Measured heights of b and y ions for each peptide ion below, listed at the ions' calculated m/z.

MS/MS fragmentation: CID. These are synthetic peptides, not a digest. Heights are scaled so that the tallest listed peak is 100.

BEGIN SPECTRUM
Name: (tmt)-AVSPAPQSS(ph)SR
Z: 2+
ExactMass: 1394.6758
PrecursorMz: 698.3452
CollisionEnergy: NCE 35
mz,Abundance,label
262.15,30,y2
301.21,18,b1
322.62,1,y5++
371.15,5,y6++
400.28,40,b2
406.67,3,y7++
429.15,5,y3
455.19,7,y8++
487.31,77,b3
516.18,10,y4
548.25,8,y10++
584.36,16,b4
644.24,28,y5
655.40,100,b5
741.29,36,y6
752.45,4,b6
812.33,25,y7
880.51,24,b7
909.38,37,y8
967.54,10,b8
996.41,15,y9
1095.48,10,y10
1134.54,3,b9
1221.57,20,b10
END SPECTRUM

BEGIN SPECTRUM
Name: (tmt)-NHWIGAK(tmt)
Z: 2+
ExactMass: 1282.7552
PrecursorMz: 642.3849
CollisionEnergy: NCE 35
mz,Abundance,label
344.21,37,b1
376.28,27,y1
419.23,2,b5++
447.31,11,y2
454.75,5,b6++
470.78,11,y6++
481.27,53,b2
504.33,100,y3
617.42,88,y4
667.35,55,b3
780.44,45,b4
803.50,68,y5
837.46,10,b5
908.49,15,b6
940.56,33,y6
END SPECTRUM

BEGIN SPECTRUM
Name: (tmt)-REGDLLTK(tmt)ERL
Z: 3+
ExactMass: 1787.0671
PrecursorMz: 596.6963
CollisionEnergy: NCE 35
mz,Abundance,label
288.20,9,y2
344.18,22,b4++
386.27,5,b1
400.73,2,b5++
438.28,2,y5++
457.27,2,b6++
494.82,22,y6++
515.31,3,b2
551.36,100,y7++
572.34,2,b3
637.39,9,y9++
686.42,9,b8++
687.36,69,b4
701.91,10,y10++
750.94,29,b9++
800.45,2,b5
1101.72,3,y7
END SPECTRUM

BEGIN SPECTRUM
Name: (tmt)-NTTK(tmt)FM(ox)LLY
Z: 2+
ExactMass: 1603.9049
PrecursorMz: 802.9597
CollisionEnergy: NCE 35
mz,Abundance,label
344.21,4,b1
445.26,2,b2
452.29,4,b4++
525.82,9,b5++
530.31,5,y6++
546.31,2,b3
555.28,1,y4
599.34,16,b6++
655.88,47,b7++
702.35,15,y5
712.42,100,b8++
903.57,19,b4
1050.63,2,b5
1059.61,2,y6
1160.66,2,y7
1197.67,2,b6
1261.71,3,y8
END SPECTRUM

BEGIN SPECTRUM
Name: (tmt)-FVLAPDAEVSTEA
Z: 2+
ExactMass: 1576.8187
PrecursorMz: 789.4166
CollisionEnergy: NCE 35
mz,Abundance,label
377.24,7,b1
407.18,10,y4
476.31,7,b2
506.25,7,y5
589.39,17,b3
635.29,10,y6
660.43,41,b4
706.33,7,y7
757.48,100,b5
872.51,3,b6
918.41,28,y9
943.55,10,b7
989.44,10,y10
1072.59,24,b8
1102.53,7,y11
1171.66,31,b9
1201.59,7,y12
1258.69,7,b10
1359.74,7,b11
END SPECTRUM

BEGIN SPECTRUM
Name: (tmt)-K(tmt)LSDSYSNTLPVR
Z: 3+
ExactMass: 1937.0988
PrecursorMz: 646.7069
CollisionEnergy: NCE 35
mz,Abundance,label
294.22,4,b1++
350.21,3,y6++
371.24,6,y3
394.28,7,b3++
451.79,100,b4++
484.32,4,y4
495.31,10,b5++
576.84,10,b6++
585.37,5,y5
587.43,3,b1
619.80,1,y11++
620.35,8,b7++
676.35,1,y12++
677.37,19,b8++
699.41,6,y6
700.51,3,b2
727.90,21,b9++
784.44,21,b10++
786.45,12,y7
787.54,6,b3
832.97,2,b11++
882.50,10,b12++
902.57,2,b4
949.51,4,y8
989.60,1,b5
1036.54,31,y9
1151.57,3,y10
1152.67,2,b6
1238.60,3,y11
1239.70,3,b7
1351.69,2,y12
END SPECTRUM

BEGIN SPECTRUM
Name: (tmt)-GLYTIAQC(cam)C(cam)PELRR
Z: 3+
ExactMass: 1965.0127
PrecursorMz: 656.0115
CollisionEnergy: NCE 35
mz,Abundance,label
222.66,27,y3++
287.19,10,b1
335.70,15,y5++
400.28,12,b2
415.72,15,y6++
444.30,7,y3
495.73,17,y7++
559.76,7,y8++
563.34,17,b3
573.35,2,y4
595.28,12,y9++
664.39,54,b4
670.40,15,y5
702.35,15,y11++
777.47,59,b5
783.88,22,y12++
830.43,5,y6
840.42,5,y13++
848.51,41,b6
896.46,100,b13++
976.57,22,b7
990.46,5,y7
1136.60,7,b8
1296.63,5,b9
1522.72,15,b11
END SPECTRUM

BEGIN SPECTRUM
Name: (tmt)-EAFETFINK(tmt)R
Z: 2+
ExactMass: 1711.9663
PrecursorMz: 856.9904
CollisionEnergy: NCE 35
mz,Abundance,label
359.21,39,b1
430.25,31,b2
453.79,2,y5++
504.31,14,y6++
532.38,10,y2
568.83,6,y7++
577.32,30,b3
642.37,7,y8++
646.42,20,y3
677.89,100,y9++
706.36,60,b4
759.50,20,y4
769.93,53,b9++
807.41,26,b5
906.57,26,y5
954.48,26,b6
1007.62,73,y6
1067.56,21,b7
1136.66,37,y7
1181.60,13,b8
1283.73,37,y8
1354.77,48,y9
1538.86,29,b9
END SPECTRUM

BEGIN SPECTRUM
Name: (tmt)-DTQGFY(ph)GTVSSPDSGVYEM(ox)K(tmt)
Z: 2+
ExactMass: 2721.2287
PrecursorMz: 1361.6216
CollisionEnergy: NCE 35
mz,Abundance,label
446.24,6,b2
523.31,8,y2
574.30,19,b3
631.32,10,b4
652.35,5,y3
778.39,17,b5
815.42,16,y4
851.41,2,y14++
914.49,5,y5
971.51,11,y6
972.93,6,y15++
1021.42,18,b6
1046.46,1,y16++
1058.54,100,y7
1078.44,6,b7
1173.57,9,y8
1179.49,4,b8
1189.53,6,y19++
1270.62,64,y9
1278.56,28,b9
1365.59,2,b10
1444.68,33,y11
1452.62,4,b11
1543.75,10,y12
1549.68,5,b12
1644.80,3,y13
1664.70,58,b13
1701.82,11,y14
1751.74,2,b14
1907.83,7,b16
1944.85,3,y15
END SPECTRUM

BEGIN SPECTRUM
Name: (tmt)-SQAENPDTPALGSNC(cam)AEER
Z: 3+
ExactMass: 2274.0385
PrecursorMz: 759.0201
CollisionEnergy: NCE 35
mz,Abundance,label
304.16,8,y2
317.20,6,b1
433.20,17,y3
445.26,19,b2
504.24,8,y4
516.30,19,b3
518.23,8,y9++
553.75,3,y10++
602.27,83,y11++
645.34,47,b4
652.80,19,y12++
664.27,14,y5
710.31,19,y13++
778.31,17,y6
815.86,11,y15++
856.44,3,b6
865.35,42,y7
880.38,6,y16++
915.90,8,y17++
922.37,100,y8
971.46,11,b7
1035.45,17,y9
1072.51,69,b8
1106.49,6,y10
1203.54,17,y11
1240.60,8,b10
1353.68,6,b11
END SPECTRUM

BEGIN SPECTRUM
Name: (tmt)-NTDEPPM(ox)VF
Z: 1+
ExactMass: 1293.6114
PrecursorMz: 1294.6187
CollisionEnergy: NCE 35
mz,Abundance,label
445.26,5,b2
509.24,2,y4
560.29,80,b3
606.30,34,y5
689.33,100,b4
735.34,3,y6
786.38,11,b5
883.44,2,b6
951.41,2,y8
1030.47,15,b7
1129.54,65,b8
END SPECTRUM

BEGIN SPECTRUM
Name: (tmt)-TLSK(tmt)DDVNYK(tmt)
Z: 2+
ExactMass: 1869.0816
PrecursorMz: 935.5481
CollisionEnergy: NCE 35
mz,Abundance,label
331.22,6,b1
376.28,13,y1
502.31,3,b5++
531.33,8,b3
539.34,26,y2
559.83,8,b6++
653.38,13,y3
666.38,26,b8++
670.38,6,y7++
713.90,9,y8++
747.91,6,b9++
752.45,100,y4
770.44,5,y9++
867.48,98,y5
888.59,10,b4
982.50,9,y6
1003.62,63,b5
1118.65,99,b6
1217.71,6,b7
1331.76,16,b8
1339.76,10,y7
1426.79,6,y8
1494.82,18,b9
1539.88,11,y9
END SPECTRUM

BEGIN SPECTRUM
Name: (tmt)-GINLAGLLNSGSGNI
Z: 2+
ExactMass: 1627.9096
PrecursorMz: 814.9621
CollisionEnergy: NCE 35
mz,Abundance,label
246.14,2,y2
287.19,2,b1
303.17,2,y3
390.20,4,y4
400.28,9,b2
447.22,7,y5
514.32,11,b3
534.25,16,y6
627.40,38,b4
648.29,41,y7
698.44,80,b5
755.46,25,b6
761.38,49,y8
868.55,100,b7
874.46,10,y9
931.48,41,y10
981.63,100,b8
1002.52,16,y11
1095.67,43,b9
1115.61,5,y12
1182.70,35,b10
1229.65,6,y13
1239.73,13,b11
1326.76,12,b12
1383.78,7,b13
END SPECTRUM